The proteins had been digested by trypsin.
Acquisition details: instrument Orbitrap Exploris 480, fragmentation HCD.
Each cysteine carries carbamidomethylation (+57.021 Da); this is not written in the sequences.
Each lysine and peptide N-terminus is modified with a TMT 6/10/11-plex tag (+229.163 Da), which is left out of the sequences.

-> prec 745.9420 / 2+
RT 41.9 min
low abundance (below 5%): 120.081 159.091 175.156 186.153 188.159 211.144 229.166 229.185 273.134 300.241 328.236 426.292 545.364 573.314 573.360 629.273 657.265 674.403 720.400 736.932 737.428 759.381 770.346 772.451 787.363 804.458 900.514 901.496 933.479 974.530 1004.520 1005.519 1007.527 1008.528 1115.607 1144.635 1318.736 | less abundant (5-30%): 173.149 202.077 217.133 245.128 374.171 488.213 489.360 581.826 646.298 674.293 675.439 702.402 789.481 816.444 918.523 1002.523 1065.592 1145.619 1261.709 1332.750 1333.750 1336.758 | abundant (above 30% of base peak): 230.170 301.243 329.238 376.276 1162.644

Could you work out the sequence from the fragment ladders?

Precursor at m/z 745.9420 and 2+, hence neutral mass 1489.869 Da.

From the C-terminus, the y series, with water plus one proton (19.018) as its origin:
y1 376.276: +357.258 = K(+229.16)
y2 489.360: +113.084 = L/I
y3 675.439: +186.079 = W
y4 789.481: +114.042 = N
y5 918.523: +129.042 = E
y6 1065.592: +147.069 = F
y7 1162.644: +97.052 = P
The gap from the last y ion to the whole peptide (MH+) is 328.23, which corresponds to V with the terminal +229.16

From the N-terminus, the b series, with one proton (1.007) as its origin:
b1 329.238: +328.231 = V with the terminal +229.16
b2 426.292: +97.054 = P
b3 573.360: +147.068 = F
b4 702.402: +129.042 = E
b5 816.444: +114.042 = N
b6 1002.523: +186.079 = W
b7 1115.607: +113.084 = L/I
Interval from the last b ion to the full peptide (MH+ less H2O): 357.26 = K(+229.16)

For the matched peptide, VPFENWLK, the calculated mass is 1489.870 Da. Note that the steps do not separate L from I.

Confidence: 99%
Fragment ions:
376.276	y1
489.360	y2
675.439	y3
789.481	y4
918.523	y5
1065.592	y6
1162.644	y7
581.826	y7(2+)
329.238	b1
426.292	b2
573.360	b3
702.402	b4
816.444	b5
1002.523	b6
1115.607	b7
772.451	y4-NH3
900.514	y5-H2O
901.496	y5-NH3
1144.635	y7-H2O
1145.619	y7-NH3
573.314	y7-NH3(2+)
301.243	a1
545.364	a3
674.403	a4
974.530	a6
736.932	precursor-H2O(2+)
737.428	precursor-NH3(2+)
217.133	internal PF-CO
245.128	internal PF
374.171	internal PFE
488.213	internal PFEN
674.293	internal PFENW
120.081	imm F
159.091	imm W
230.170	tag ion